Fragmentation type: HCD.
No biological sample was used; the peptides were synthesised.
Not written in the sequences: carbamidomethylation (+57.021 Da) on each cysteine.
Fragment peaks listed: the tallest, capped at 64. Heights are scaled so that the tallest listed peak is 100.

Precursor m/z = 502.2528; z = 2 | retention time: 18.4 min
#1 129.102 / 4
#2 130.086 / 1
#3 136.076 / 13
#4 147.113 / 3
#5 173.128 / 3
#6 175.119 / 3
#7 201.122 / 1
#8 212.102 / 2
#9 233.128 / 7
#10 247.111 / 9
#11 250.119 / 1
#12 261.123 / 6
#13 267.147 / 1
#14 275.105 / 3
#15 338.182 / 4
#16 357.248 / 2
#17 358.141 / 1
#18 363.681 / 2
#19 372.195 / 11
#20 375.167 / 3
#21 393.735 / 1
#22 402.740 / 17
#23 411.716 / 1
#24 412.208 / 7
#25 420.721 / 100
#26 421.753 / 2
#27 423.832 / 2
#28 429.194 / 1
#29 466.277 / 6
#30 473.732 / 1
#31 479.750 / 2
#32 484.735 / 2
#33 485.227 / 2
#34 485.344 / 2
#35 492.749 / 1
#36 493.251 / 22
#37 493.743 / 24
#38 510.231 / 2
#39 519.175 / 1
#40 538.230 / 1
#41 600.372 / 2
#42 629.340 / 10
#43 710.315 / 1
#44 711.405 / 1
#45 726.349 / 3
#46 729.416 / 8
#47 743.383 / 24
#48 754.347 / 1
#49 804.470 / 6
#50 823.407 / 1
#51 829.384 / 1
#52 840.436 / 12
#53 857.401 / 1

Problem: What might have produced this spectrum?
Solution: YPNYKYR, 99%

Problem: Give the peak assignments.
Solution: 136.076 (imm. Y) | 175.119 (y1) | 212.102 (int. PN) | 233.128 (a2) | 261.123 (b2) | 338.182 (y2) | 358.141 (b3-NH3) | 363.681 (y5-NH3^2+) | 372.195 (y5^2+) | 375.167 (b3) | 412.208 (y6-NH3^2+) | 420.721 (y6^2+) | 466.277 (y3) | 493.251 (parent-H2O^2+) | 493.743 (parent-NH3^2+) | 510.231 (a4) | 538.230 (b4) | 629.340 (y4) | 726.349 (y5-NH3) | 743.383 (y5) | 823.407 (y6-NH3) | 829.384 (b6) | 840.436 (y6)

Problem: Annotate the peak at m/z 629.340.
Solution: It is y4 at m/z 629.340: the last 4 residues (YKYR), charge 1+.

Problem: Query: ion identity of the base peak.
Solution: The annotation at m/z 420.721 is y6^2+, which stands for the last 6 residues (PNYKYR), charge 2+.

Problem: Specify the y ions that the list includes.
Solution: y1, y2, y3, y4, y5 and y6.